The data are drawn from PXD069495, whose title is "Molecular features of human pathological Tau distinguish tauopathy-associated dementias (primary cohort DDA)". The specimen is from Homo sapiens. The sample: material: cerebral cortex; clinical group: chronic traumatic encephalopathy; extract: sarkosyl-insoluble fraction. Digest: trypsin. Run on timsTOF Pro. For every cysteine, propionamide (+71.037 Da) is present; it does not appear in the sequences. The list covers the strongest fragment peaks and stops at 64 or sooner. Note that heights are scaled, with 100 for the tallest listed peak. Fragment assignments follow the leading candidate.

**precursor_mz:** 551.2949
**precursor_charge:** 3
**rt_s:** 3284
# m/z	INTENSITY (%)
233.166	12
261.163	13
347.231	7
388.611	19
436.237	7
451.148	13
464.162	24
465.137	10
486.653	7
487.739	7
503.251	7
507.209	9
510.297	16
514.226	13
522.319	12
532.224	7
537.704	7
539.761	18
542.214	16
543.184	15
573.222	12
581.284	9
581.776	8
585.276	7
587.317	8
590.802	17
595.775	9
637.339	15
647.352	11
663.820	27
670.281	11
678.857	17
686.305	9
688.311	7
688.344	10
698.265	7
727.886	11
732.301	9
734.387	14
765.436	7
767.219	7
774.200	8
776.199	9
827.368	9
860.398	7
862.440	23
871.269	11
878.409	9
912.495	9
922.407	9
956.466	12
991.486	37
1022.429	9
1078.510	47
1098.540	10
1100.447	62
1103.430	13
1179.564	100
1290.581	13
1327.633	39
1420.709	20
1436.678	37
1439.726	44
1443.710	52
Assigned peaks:
- 347.231: y3 +SIK
- 510.297: y4 +Y
- 647.352: y5 +H
- 734.387: y6 +S
- 862.440: y7 +Q
- 991.486: y8 +E
- 1078.510: y9 +S
- 539.761: y9²⁺
- 1179.564: y10 +T
- 663.820: y11²⁺ +F
- 1439.726: y12 +L
- 487.739: y8-NH3²⁺
- 581.284: y10-H2O²⁺
- 581.776: y10-NH3²⁺
Interpretation: LVLFTSEQSHYSIK
Match confidence: confident
Molecular formula: C76H118N18O23; Calculated mass: 1650.8617 Da; Organism: Homo sapiens; Residues whose order the peaks leave open: L1-V2, S12-K14